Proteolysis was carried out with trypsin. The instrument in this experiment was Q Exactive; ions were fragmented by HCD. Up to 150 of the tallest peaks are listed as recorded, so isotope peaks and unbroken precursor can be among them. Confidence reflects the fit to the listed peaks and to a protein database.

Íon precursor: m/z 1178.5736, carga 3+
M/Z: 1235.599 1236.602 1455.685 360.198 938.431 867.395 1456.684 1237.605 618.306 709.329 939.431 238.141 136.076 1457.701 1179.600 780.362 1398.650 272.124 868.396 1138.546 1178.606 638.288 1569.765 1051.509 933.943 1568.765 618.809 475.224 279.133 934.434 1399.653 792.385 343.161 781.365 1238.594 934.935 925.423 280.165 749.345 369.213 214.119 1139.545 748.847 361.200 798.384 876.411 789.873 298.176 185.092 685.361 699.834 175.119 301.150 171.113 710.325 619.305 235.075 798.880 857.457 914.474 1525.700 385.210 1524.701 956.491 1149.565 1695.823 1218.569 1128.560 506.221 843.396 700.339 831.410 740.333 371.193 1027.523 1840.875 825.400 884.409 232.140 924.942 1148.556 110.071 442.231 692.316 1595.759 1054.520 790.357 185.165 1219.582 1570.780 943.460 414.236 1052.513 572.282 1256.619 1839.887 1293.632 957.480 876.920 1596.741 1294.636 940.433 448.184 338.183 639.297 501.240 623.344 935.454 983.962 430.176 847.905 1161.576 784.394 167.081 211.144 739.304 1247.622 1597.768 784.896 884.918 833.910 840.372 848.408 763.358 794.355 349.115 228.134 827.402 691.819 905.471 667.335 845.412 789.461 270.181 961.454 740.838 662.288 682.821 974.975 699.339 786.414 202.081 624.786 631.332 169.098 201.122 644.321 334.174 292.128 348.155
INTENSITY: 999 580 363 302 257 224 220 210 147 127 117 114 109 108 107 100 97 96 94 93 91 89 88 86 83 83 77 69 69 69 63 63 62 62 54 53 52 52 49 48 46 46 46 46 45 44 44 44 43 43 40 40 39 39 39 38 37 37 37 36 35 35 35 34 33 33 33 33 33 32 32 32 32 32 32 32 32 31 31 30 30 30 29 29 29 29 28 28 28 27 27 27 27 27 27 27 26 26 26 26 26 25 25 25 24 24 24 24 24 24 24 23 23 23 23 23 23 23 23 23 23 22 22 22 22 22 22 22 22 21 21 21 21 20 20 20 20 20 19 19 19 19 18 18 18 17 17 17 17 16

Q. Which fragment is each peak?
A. 175.119: y1 +R, 232.140: y2 +G, 360.198: y3 +Q, 475.224: y4 +D, 638.288: y5 +Y, 709.329: y6 +A, 780.362: y7 +A, 867.395: y8 +S, 938.431: y9 +A, 1051.509: y10 +L, 1138.546: y11 +S, 1235.599: y12 +P, 618.306: y12 2+, 1398.650: y13 +Y, 699.834: y13 2+, 1455.685: y14 +G, 1568.765: y15 +I, 1839.887: y18 +GDV, 214.119: b2 +VN, 301.150: b3 +S, 448.184: b4 +M[Oxidation], 739.304: b6 +YQ, 624.786: b11 2+, 1524.701: b13 +IY, 1595.759: b14 +A, 798.384: b14 2+, 847.905: b15 2+ +V, 876.411: b16 2+ +G, 933.943: b17 2+ +D, 1218.569: y12-NH3, 961.454: y19-NH3 2+, 430.176: b4-H2O, 789.873: b14-NH3 2+, 924.942: b17-H2O 2+, 925.423: b17-NH3 2+, 167.081: PS-H2O internal, 171.113: AV internal, 185.092: PS internal, 201.122: LS internal, 202.081: NS internal, 228.134: AVG internal, 235.075: SM[Oxidation] internal, 270.181: VIG internal, 272.124: VGD internal, 280.165: PSL-H2O internal, 292.128: YQ internal, 298.176: PSL internal, 334.174: YAV internal, 338.183: LSH internal, 343.161: AVGD internal, 348.155: YPS internal, 349.115: NSM[Oxidation] internal, 369.213: PSLA internal, 371.193: VGDV internal, 385.210: GDVI internal, 414.236: QTAL internal, 110.071: immonium H, 136.076: immonium Y, 361.200: y3 isotope, 618.809: y12 2+ isotope, 639.297: y5 isotope, 700.339: y13 2+ isotope, 781.365: y7 isotope, 798.880: b14 2+ isotope, 848.408: b15 2+ isotope, 868.396: y8 isotope, 876.920: b16 2+ isotope, 939.431: y9 isotope, 940.433: y9 2nd isotope, 1052.513: y10 isotope, 1139.545: y11 isotope, 1219.582: y12-NH3 isotope, 1236.602: y12 isotope, 1237.605: y12 2nd isotope, 1399.653: y13 isotope, 1456.684: y14 isotope, 1525.700: b13 isotope, 1569.765: y15 isotope, 1570.780: y15 2nd isotope, 1840.875: y18 isotope

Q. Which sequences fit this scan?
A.
  VNSM[Oxidation]YQTALSHIYAVGDVIGYPSLASAAYDQGR [0.99]

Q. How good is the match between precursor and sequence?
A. Error in ppm: +1.6 (calculated m/z 1178.5717).

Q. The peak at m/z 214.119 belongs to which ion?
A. The peak at m/z 214.119 is b2: the first 2 residues (VN), charge 1+.